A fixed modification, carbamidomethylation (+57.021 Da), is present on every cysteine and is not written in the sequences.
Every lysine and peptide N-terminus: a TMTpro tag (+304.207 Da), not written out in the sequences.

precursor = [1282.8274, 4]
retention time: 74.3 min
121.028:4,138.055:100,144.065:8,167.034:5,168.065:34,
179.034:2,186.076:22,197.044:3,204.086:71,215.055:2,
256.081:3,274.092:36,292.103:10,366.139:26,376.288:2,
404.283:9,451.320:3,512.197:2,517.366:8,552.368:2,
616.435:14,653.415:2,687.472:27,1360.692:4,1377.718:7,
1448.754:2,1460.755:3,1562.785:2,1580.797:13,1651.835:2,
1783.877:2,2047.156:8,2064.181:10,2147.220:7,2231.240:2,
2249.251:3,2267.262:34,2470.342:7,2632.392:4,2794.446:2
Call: VLVAPPSEEANTTK plus an N-glycan near 3064 Da; its composition is open
Reliability: 0.90
Alternative assignments: n/a
Measured neutral mass: 5127.280 Da
Peak annotations:
  451.320 y1
  552.368 y2
  653.415 y3
  1377.718 y10
  1448.754 y11
  404.283 b1
  517.366 b2
  616.435 b3
  687.472 b4
  1360.692 y10-NH3
  376.288 a1
  138.055 ox HexNAc fragment
  144.065 ox HexNAc fragment
  168.065 ox HexNAc-2H2O
  186.076 ox HexNAc-H2O
  204.086 ox HexNAc
  274.092 ox NeuAc-H2O
  292.103 ox NeuAc
  366.139 ox HexHexNAc
  2064.181 Y0
  2267.262 Y1
  2470.342 Y2
  2632.392 Y3
  2794.446 Y4

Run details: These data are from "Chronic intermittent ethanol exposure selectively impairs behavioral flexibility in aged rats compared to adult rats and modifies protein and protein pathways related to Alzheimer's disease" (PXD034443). organism=Rattus norvegicus. Protease for the digest: trypsin. For these measurements the instrument was Q Exactive HF.